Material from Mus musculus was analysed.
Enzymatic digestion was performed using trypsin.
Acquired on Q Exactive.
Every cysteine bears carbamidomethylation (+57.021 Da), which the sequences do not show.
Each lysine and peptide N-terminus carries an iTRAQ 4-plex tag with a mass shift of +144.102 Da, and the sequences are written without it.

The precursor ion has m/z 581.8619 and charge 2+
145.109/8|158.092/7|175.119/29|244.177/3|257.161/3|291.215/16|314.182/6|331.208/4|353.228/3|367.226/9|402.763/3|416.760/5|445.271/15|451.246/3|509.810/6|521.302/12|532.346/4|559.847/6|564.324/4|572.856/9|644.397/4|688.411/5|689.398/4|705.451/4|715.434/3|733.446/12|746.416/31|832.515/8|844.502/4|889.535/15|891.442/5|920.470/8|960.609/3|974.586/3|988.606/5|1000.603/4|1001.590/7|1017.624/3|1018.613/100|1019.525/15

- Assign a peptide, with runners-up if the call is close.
  1. KGSTAVGVR: 99%

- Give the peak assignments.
    746.416 y8
  175.119 y1
  889.535 b7
  445.271 b7++
  733.446 b5
  572.856 p-H2O++
  367.226 b5++
  832.515 b6
  145.109 whole tag
  158.092 y1-NH3
  314.182 y3-NH3
  416.760 b6++
  988.606 b8
  644.397 b4-H2O
  705.451 a5
  689.398 y7
  331.208 y3
  257.161 y2-NH3
  960.609 a8
  715.434 b5-H2O

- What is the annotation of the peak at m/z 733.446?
  m/z 733.446 is identified as b5, representing the first 5 residues (KGSTA), charge 1+.

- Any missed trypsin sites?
  Yes: after K1 (1 in all).

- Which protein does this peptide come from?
  Proteasome subunit alpha type-7 (Psma7, Q9Z2U0), residues 28 to 36.

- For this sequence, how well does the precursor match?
  The mass error is +1.6 ppm, as the calculated m/z is 581.8609.